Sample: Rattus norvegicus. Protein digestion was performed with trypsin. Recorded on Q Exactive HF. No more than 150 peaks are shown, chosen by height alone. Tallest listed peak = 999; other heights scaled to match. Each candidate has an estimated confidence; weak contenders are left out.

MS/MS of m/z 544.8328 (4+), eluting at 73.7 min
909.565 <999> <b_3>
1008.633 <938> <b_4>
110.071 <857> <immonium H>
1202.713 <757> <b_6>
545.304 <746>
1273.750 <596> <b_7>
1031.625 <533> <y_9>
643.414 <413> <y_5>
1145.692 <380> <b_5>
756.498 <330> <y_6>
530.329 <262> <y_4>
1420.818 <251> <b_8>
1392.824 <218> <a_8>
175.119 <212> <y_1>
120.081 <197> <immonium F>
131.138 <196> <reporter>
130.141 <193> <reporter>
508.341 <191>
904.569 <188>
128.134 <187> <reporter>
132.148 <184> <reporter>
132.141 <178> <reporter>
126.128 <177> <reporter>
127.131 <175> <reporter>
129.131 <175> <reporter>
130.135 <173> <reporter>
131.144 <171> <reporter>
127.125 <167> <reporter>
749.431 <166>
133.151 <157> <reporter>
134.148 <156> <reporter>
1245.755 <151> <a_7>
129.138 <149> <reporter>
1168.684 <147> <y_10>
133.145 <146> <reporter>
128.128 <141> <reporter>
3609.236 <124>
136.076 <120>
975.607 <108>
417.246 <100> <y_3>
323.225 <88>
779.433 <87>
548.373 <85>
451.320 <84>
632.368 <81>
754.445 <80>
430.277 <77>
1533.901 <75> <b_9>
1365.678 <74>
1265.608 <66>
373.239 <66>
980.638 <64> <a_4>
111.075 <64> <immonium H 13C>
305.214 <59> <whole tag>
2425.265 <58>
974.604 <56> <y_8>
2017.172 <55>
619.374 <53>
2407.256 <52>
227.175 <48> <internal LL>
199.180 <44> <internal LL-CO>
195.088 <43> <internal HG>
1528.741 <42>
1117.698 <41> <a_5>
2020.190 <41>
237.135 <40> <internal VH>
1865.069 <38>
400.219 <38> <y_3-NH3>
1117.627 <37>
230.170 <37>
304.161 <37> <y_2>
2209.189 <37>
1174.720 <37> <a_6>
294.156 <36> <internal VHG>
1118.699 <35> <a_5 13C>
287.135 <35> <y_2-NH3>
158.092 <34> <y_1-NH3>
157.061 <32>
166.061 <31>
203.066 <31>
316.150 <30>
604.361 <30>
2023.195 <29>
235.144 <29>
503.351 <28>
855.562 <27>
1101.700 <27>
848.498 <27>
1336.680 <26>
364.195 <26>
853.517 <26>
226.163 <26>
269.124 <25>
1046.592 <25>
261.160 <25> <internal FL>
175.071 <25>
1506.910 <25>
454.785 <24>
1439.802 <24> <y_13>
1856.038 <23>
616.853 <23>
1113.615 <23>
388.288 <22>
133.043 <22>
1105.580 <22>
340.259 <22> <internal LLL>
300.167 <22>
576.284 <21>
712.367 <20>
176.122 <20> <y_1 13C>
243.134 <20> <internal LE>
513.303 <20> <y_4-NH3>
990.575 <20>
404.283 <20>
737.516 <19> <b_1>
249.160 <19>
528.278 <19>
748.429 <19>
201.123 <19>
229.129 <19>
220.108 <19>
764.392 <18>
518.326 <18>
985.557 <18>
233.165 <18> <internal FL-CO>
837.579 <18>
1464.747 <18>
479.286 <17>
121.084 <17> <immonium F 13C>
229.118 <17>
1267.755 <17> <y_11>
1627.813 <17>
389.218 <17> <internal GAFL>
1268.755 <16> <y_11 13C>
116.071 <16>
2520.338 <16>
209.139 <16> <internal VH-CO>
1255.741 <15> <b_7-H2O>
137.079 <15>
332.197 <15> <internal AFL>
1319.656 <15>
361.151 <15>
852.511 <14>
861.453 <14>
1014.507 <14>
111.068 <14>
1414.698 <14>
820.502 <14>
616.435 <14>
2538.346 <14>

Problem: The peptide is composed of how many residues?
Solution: The peptide is 14 residues long.

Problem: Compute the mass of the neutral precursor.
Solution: In daltons, 2175.302, from (m/z − 1.00728) × 4.

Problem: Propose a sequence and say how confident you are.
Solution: [TMTpro]-K[TMTpro]GDVHGAFLLLLER
Probability correct: 0.99

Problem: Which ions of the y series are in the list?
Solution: y1, y2, y3, y4, y5, y6, y8, y9, y10, y11 and y13.

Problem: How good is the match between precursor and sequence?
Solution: The error is -0.2 ppm, given a calculated m/z of 544.8329.

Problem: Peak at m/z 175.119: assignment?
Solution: The peak at m/z 175.119 is assigned to y_1, which represents the last residue (R), charge 1+.

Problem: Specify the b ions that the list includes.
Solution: b1, b3, b4, b5, b6, b7, b8 and b9.